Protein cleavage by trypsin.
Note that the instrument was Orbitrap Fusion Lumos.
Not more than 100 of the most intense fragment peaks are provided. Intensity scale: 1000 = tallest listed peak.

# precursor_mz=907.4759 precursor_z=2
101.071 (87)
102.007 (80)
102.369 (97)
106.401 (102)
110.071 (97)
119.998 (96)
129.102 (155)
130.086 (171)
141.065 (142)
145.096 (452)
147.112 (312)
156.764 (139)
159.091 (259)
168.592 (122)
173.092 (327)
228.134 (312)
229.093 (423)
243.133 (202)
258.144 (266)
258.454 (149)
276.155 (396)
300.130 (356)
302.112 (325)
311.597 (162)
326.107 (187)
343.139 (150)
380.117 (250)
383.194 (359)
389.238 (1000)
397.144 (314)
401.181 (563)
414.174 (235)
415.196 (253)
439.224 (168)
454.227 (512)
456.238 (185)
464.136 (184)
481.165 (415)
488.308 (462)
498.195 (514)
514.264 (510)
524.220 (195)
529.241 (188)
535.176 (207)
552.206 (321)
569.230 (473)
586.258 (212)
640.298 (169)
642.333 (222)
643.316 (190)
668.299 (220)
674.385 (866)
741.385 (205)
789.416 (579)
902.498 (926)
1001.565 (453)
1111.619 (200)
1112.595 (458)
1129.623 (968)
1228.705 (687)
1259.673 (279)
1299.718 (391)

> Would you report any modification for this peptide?
None to report.

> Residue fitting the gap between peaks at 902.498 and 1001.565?
gap=99.067; residue=valine (V); residue mass=99.068

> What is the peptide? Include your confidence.
TANNNAVQVIDWVLEK
Match confidence: 0.99

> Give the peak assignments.
imm Q: 101.071
y1-H2O: 129.102
y1-NH3: 130.086
a2: 145.096
y1: 147.112
imm W: 159.091
b2: 173.092
int. VQ: 228.134
int. NN: 229.093
int. LE: 243.133
y2-H2O: 258.144
y2: 276.155
int. ANN: 300.130
int. DW: 302.112
int. NNN: 343.139
y3: 389.238
b4: 401.181
int. ANNN: 414.174
int. IDW: 415.196
y4: 488.308
b5-NH3: 498.195
int. VIDW: 514.264
b6-NH3: 569.230
b6: 586.258
b7-NH3: 668.299
y5: 674.385
y6: 789.416
y7: 902.498
y8: 1001.565
y9-H2O: 1111.619
y9-NH3: 1112.595
y9: 1129.623
y10: 1228.705
y11: 1299.718

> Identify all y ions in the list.
y1, y2, y3, y4, y5, y6, y7, y8, y9, y10 and y11.

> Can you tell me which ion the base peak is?
The signal at m/z 389.238 is annotated y3: the last 3 residues (LEK), charge 1+.